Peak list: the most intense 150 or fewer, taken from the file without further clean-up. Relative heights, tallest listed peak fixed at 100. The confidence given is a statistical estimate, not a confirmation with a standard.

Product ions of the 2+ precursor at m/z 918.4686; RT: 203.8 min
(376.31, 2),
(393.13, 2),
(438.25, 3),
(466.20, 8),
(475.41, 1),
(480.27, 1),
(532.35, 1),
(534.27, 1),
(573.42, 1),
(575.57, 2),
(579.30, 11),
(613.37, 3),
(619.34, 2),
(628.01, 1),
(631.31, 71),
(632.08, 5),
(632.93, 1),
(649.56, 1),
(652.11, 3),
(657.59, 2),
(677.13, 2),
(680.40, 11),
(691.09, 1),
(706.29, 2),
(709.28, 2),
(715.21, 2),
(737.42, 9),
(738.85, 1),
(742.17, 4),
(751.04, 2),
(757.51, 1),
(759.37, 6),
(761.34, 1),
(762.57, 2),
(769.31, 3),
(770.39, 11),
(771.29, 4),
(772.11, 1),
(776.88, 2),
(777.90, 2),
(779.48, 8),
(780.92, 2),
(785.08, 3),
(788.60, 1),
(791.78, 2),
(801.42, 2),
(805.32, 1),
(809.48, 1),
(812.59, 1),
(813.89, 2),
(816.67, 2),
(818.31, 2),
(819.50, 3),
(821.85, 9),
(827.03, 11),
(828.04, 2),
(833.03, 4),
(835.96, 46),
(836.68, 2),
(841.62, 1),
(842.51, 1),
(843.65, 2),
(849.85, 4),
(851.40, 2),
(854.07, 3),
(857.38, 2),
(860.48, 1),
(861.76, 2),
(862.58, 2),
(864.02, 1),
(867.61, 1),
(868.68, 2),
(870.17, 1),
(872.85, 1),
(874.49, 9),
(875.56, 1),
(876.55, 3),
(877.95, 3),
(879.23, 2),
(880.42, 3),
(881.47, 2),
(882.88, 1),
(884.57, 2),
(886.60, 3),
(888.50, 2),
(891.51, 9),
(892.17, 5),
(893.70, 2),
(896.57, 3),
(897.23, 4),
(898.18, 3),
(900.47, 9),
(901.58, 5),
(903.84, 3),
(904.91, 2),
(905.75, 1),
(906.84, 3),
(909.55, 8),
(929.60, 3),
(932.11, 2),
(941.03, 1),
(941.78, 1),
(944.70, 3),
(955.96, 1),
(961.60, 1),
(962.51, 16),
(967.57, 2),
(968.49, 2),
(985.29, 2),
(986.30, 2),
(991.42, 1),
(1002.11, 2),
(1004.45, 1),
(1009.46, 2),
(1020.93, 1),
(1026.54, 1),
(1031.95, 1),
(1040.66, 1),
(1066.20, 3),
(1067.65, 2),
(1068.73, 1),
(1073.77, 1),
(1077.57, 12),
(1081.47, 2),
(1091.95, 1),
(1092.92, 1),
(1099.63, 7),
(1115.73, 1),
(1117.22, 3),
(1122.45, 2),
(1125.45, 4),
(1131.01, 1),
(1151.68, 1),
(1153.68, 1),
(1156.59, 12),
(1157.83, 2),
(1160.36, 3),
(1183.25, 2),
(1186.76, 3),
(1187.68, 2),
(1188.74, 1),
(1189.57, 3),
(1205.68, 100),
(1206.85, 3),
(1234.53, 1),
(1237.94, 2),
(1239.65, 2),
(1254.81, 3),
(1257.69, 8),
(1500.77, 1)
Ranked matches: {"(+229.16)-YSVTGPGADQPPTGIF": "99%"}
PTMs: a TMT 6/10/11-plex tag on the N-terminus; Elemental formula: C81[13C]4H127N18[15N]O26; Calculated mass: 1834.9304 Da; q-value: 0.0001; Precursor neutral mass: 1834.923 Da; Residues whose order the peaks leave open: Y1-V3, P6-G7, P11-F16
What each peak is:
b_3: 579.30
y_6-H2O: 613.37
y_6: 631.31
b_4: 680.40
b_5: 737.42
y_7: 759.37
y_8: 874.49
y_8 13C: 875.56
b_7: 891.51
prec-H2O(2+): 909.55
b_8: 962.51
b_9: 1077.57
y_11: 1099.63
y_12: 1156.59
b_10: 1205.68
b_10 13C: 1206.85
y_13: 1257.69

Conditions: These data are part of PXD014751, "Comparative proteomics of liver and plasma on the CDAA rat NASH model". The material is from Rattus norvegicus. Sample details: strain: Han Wistar (RjHan:WI); time: 12 weeks on diet; diet: CDAA and CSAA animals mixed in one TMT plex. Protein cleavage by trypsin. Mass spectrometer Orbitrap Fusion Lumos, fragmentation CID. Fragment tolerance: 0.5 m/z.